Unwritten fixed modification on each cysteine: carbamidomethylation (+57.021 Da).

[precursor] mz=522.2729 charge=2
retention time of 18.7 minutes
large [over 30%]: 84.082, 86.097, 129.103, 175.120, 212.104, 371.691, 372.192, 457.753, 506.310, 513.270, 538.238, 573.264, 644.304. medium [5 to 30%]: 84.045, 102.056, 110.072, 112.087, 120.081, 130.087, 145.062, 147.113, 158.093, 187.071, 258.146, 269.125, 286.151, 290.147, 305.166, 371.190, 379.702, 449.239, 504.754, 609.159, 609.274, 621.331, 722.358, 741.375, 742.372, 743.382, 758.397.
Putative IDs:
1. ERHDAIFR (confidence 0.99)
PTMs: none
Theoretical neutral mass: 1042.5308 Da
Matched intensity: 58%
Bond coverage: 7 of 7
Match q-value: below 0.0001
Taxon: Homo sapiens
Measured neutral mass: 1042.531 Da
Stretches of unproven order: none
Assignments: 84.045 is immonium E-H2O; 86.097 is immonium L/I; 102.056 is a1; 110.072 is immonium H; 112.087 is immonium R-NH3; 120.081 is immonium F; 158.093 is y1-NH3; 175.120 is y1; 187.071 is internal DA; 269.125 is b2-NH3; 286.151 is b2; 371.190 is y6-NH3(2+); 379.702 is y6(2+); 449.239 is y7-NH3(2+); 457.753 is y7(2+); 506.310 is y4; 513.270 is p-H2O(2+); 538.238 is b4; 609.274 is b5; 621.331 is y5; 722.358 is b6; 741.375 is y6-NH3; 758.397 is y6

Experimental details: Source species: Homo sapiens. Sample conditions: time: 1 h; method: label-free. Digest: trypsin. Method used for fragmentation: HCD.